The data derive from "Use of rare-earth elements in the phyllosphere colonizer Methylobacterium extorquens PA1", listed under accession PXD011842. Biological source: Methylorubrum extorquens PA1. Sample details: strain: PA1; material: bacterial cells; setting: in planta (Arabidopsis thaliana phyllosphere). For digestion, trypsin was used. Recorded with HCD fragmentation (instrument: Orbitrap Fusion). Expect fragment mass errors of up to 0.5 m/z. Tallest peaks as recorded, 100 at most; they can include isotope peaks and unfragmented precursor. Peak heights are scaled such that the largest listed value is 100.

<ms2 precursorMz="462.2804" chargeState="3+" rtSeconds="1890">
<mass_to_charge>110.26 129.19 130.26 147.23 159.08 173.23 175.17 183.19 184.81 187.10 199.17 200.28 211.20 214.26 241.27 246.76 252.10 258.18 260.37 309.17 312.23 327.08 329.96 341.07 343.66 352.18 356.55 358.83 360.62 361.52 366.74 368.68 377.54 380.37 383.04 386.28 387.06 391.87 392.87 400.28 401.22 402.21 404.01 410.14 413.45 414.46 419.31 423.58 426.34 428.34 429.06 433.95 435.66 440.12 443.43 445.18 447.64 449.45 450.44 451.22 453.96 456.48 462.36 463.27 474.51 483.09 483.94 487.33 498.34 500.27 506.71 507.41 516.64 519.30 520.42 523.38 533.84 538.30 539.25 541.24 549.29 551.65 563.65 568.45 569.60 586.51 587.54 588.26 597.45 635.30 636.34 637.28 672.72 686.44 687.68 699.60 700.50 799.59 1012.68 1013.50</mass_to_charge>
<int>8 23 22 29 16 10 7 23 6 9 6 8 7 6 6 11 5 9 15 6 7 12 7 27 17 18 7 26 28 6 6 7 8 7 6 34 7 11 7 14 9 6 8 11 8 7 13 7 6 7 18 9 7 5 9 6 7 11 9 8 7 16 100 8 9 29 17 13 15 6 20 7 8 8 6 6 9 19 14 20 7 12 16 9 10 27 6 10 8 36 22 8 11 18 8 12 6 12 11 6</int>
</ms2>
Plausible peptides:
* TRKGGGEIVNLLK	near certain, 99%
Mods: none | Molecular formula: C60H109N19O18 | Intensity explained: 27% | Bond coverage: 9 of 12 | Species: Methylorubrum extorquens | Neutral mass: 1383.819 Da
Annotation:
  129.19 y1-H2O
  147.23 y1
  258.18 b2
  260.37 y2
  343.66 b7++
  386.28 b3
  400.28 b8++
  426.34 b4-NH3
  429.06 y12+++
  443.43 b4 or y8++
  456.48 precursor-H2O+++
  487.33 y4
  506.71 b10++
  563.65 b11++
  568.45 y5-H2O
  586.51 y5
  587.54 y5 iso1
  686.44 b7
  699.60 y6
  700.50 y6 iso1
  799.59 b8
  1012.68 b10
  1013.50 b10 iso1